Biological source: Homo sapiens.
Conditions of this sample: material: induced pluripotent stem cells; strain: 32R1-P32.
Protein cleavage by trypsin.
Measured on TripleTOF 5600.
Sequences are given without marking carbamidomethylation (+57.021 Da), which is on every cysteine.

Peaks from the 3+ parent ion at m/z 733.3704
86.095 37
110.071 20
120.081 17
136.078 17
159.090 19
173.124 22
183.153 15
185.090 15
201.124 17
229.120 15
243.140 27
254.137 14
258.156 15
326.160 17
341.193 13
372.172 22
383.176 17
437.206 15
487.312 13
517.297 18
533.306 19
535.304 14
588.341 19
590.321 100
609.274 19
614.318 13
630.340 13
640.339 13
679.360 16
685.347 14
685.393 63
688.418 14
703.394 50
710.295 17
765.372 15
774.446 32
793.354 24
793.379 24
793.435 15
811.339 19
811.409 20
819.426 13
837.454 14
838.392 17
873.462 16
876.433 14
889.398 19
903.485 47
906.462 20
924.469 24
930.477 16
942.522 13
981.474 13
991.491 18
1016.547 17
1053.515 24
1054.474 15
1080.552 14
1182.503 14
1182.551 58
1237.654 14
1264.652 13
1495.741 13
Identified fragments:
y5 533.306
y6 +G 590.321
y7 +L 703.394
y8 +A 774.446
y9 +E 903.485
y10 +L 1016.547
y18^2 981.474
b5 609.274
b10 1182.551
y7-H2O 685.393
b7-H2O 793.354
b16-NH3^2 889.398
L/I immonium 86.095
H immonium 110.071
First choice: VHEENTTIEELEALGESLGK
Probability correct: 0.90
Not ruled out: none in contention
Molecular formula: C93H152N24O37 | Theoretical neutral mass: 2197.0750 Da | Error: +6.5 ppm | Backbone bonds with an ion: 8 of 19 | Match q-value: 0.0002 | Taxon: Homo sapiens | Measured neutral mass: 2197.089 Da | Order not shown by the fragments: V1-H2, E3-N5, T6-E10, E16-K20